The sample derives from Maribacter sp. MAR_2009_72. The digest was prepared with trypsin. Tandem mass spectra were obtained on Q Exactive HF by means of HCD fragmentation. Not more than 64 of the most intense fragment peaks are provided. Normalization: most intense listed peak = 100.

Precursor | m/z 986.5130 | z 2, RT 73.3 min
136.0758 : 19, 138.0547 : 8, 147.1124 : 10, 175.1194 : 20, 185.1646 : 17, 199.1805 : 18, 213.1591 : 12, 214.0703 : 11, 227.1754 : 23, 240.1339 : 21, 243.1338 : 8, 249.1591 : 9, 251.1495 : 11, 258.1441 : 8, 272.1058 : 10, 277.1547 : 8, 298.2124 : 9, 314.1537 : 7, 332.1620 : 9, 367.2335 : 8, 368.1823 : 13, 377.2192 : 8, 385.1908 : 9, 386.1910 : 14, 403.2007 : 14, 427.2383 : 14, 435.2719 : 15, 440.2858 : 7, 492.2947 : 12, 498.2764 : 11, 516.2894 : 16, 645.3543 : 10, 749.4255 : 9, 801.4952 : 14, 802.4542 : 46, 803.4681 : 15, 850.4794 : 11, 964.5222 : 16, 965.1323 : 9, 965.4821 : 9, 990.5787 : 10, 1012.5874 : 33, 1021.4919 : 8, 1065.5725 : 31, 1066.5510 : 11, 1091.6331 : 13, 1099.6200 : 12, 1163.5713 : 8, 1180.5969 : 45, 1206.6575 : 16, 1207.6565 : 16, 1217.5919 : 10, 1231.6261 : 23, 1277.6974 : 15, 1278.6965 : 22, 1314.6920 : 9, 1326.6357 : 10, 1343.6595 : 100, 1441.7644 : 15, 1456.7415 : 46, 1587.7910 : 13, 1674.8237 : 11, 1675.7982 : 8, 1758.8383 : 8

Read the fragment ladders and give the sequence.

Precursor m/z 986.5130 at 2+ works out to 1971.011 Da neutral mass.

y ladder, starting at 19.018 for water plus a proton, read from the C-terminus:
y1 175.1194: +156.1016 = R
y3 435.2719: +260.1525 = a mass that would fit F + L/I
y? 749.4255: +314.1536 = a mass that would fit Q + W
y? 850.4794: +101.0539 = T
y? 964.5222: +114.0428 = N
y? 1065.5725: +101.0503 = T
y? 1180.5969: +115.0244 = D
y? 1343.6595: +163.0626 = Y
y? 1456.7415: +113.0820 = L/I
y? 1587.7910: +131.0495 = M
y? 1674.8237: +87.0327 = S
The whole peptide (MH+) lies 297.20 above the last y ion, matching an unassigned stretch

b ions read from the N-terminal end; the starting point is a proton (1.007):
b2 227.1754: +226.1681 = possibly L/I + L/I
b3 298.2124: +71.0370 = A
b5 516.2894: +218.0770 = a mass that would fit A + M(+15.99), or M + S

Reading, N- to C-terminus: [gap 226.1681]ASMLYDTNT[gap 314.1536][gap 260.1525]R (unresolved stretches are given as masses). Leu and Ile weigh the same, so both are written L.

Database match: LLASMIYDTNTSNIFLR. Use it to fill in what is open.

226.1681 = LL (calculated 226.168)
314.1536 = SNI (calculated 314.159)
260.1525 = FL (calculated 260.152)
Peptide mass: 1971.014 Da (calculated).

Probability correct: 0.99
Peak annotations: 175.1194 = y1 | 435.2719 = y3 | 749.4255 = y6 | 850.4794 = y7 | 964.5222 = y8 | 1065.5725 = y9 | 1180.5969 = y10 | 1343.6595 = y11 | 1456.7415 = y12 | 1587.7910 = y13 | 1674.8237 = y14 | 227.1754 = b2 | 298.2124 = b3 | 516.2894 = b5 | 1163.5713 = y10-NH3 | 1326.6357 = y11-NH3 | 367.2335 = b4-H2O | 498.2764 = b5-H2O | 199.1805 = a2 | 249.1591 = int(IY-CO) | 277.1547 = int(IY) | 314.1537 = int(SMI-H2O) | 332.1620 = int(SMI) | 403.2007 = int(LASM) | 136.0758 = immonium Y